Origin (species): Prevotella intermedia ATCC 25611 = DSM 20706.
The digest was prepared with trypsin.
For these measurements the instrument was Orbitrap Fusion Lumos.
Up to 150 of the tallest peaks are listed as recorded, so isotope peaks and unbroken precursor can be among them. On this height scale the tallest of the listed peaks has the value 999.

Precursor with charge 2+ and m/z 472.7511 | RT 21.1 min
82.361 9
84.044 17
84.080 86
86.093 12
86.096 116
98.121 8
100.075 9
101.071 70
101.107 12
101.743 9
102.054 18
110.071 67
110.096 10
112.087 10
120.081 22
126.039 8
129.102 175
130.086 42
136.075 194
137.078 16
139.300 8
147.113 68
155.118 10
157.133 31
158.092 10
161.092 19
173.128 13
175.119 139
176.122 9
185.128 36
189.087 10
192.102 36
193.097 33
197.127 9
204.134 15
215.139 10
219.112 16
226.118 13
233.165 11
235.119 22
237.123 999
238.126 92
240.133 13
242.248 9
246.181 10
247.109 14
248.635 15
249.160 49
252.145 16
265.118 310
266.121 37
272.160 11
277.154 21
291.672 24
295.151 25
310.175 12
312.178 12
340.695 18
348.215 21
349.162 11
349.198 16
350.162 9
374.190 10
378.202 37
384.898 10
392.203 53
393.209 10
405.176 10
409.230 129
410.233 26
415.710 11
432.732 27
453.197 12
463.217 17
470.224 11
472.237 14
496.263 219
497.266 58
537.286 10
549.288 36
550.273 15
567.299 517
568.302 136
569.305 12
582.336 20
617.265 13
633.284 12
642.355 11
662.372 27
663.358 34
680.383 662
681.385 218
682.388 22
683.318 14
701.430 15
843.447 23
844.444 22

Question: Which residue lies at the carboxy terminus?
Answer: That is arginine (R).

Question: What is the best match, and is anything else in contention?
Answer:
- TYLASPHR - 99%

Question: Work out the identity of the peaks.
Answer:
175.119: y1
312.178: y2
409.230: y3
496.263: y4
248.635: y4^2
567.299: y5
680.383: y6
340.695: y6^2
843.447: y7
265.118: b2
378.202: b3
158.092: y1-NH3
295.151: y2-NH3
392.203: y3-NH3
549.288: y5-H2O
550.273: y5-NH3
662.372: y6-H2O
663.358: y6-NH3
247.109: b2-H2O
237.123: a2
157.133: internal LA-CO
185.128: internal LA
235.119: internal PH
249.160: internal YL-CO
272.160: internal LAS
277.154: internal YL
86.096: imm. L/I
110.071: imm. H
112.087: imm. R-NH3
136.075: imm. Y
137.078: imm. Y isotope
176.122: y1 isotope
238.126: a2 isotope
266.121: b2 isotope
393.209: y3-NH3 isotope
410.233: y3 isotope
497.266: y4 isotope
568.302: y5 isotope
569.305: y5 2nd isotope
681.385: y6 isotope
682.388: y6 2nd isotope
844.444: y7 isotope

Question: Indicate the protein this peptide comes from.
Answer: GTP pyrophosphokinase (CTM50_06790, A0A2D3NBN9), residues 29 to 36 (not unique: other genes encoding it, 12).

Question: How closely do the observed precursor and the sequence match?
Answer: Theoretical m/z = 472.7511, thus error = +0.1 ppm.

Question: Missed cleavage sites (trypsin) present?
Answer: None present.